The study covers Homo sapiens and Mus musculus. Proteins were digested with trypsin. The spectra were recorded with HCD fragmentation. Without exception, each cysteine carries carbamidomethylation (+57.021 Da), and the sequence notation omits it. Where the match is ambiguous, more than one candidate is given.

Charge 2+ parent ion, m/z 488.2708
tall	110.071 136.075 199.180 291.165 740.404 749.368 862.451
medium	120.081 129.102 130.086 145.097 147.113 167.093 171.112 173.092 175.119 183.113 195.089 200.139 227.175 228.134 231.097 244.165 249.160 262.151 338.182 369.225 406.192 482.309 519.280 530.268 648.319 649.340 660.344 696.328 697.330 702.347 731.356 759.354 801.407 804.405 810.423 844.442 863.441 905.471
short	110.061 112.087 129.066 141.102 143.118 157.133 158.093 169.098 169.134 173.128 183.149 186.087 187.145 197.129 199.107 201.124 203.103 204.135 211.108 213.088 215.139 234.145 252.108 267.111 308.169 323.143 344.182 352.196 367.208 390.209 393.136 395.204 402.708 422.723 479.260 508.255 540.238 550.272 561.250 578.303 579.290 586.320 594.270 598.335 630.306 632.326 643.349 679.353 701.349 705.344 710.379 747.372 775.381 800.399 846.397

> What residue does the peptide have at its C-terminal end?
K (lysine).

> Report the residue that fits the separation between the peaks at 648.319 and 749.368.
The spacing of 101.049 matches threonine (T), whose residue mass is 101.048.

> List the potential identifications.
ILTELDGSK (prob. 99%)

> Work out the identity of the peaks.
y1 (147.113) | y2 (234.145) | y3 (291.165) | y4 (406.192) | y5 (519.280) | y6 (648.319) | y7 (749.368) | y8 (862.451) | b2 (227.175) | y1-H2O (129.102) | y1-NH3 (130.086) | y4-NH3++ (195.089) | y6-H2O (630.306) | y7-H2O (731.356) | y8-H2O (844.442) | y8-H2O++ (422.723) | a2 (199.180) | internal-LTE (344.182)
Probably co-isolated: VNIHGGAVSLGHPIGM[Oxidation]SGAR, 4+, precursor 487.26. Ions: y1 (175.119) | y4 (390.209) | b6 (578.303) | y6 (594.270) | b7 (649.340) | y8 (804.405)